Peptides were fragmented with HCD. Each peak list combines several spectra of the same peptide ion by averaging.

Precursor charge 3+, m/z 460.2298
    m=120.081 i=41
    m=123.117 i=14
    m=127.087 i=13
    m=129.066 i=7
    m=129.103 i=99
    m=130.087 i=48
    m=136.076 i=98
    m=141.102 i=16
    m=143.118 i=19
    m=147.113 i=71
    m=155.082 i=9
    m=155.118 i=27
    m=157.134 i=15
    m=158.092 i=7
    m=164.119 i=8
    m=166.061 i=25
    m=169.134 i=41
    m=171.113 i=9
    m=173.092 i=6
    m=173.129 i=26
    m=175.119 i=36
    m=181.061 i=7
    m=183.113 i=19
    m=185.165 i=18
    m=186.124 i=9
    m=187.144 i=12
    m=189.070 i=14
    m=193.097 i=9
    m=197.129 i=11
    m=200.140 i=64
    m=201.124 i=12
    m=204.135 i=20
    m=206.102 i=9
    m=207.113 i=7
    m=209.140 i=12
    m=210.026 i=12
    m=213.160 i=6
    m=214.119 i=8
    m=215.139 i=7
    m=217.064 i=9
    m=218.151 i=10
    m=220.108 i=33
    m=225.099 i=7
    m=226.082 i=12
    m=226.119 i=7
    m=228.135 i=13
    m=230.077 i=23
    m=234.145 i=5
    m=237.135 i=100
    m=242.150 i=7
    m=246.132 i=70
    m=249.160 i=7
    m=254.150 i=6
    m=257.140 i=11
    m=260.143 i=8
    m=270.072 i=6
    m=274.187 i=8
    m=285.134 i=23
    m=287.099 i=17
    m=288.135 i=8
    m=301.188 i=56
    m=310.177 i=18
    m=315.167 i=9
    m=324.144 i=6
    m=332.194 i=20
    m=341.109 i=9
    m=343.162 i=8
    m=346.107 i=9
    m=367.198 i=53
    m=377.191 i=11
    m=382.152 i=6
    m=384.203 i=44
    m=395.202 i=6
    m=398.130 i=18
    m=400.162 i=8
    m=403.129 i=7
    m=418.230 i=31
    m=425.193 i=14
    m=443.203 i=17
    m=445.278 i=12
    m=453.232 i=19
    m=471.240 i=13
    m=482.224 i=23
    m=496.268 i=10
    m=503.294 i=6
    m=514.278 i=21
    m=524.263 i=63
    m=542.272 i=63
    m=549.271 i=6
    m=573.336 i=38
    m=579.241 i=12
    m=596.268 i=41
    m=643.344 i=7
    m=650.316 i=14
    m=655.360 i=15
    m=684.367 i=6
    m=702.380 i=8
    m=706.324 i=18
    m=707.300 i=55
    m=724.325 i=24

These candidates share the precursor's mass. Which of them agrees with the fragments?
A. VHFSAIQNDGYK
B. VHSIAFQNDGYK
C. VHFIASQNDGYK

VHFSAIQNDGYK, labeled A. Counting the matched b and y ions gives 11 for A, 8 for B and 9 for C.

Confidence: 99%
Fragment ions:
| m/z | ion |
|---|---|
| 120.081 | immonium F |
| 129.103 | y(1)-H2O+ |
| 130.087 | y(1)-NH3+ |
| 136.076 | immonium Y |
| 147.113 | y(1)+ |
| 209.140 | a(2)+ |
| 237.135 | b(2)+ |
| 287.099 | int(NDG) |
| 310.177 | y(2)+ |
| 367.198 | y(3)+ |
| 384.203 | b(3)+ |
| 443.203 | int(HFSA) |
| 471.240 | b(4)+ |
| 482.224 | y(4)+ |
| 514.278 | a(5)+ |
| 524.263 | b(5)-H2O+ |
| 542.272 | b(5)+ |
| 579.241 | y(5)-NH3+ |
| 596.268 | y(5)+ |
| 655.360 | b(6)+ |
| 707.300 | y(6)-NH3+ |
| 724.325 | y(6)+ |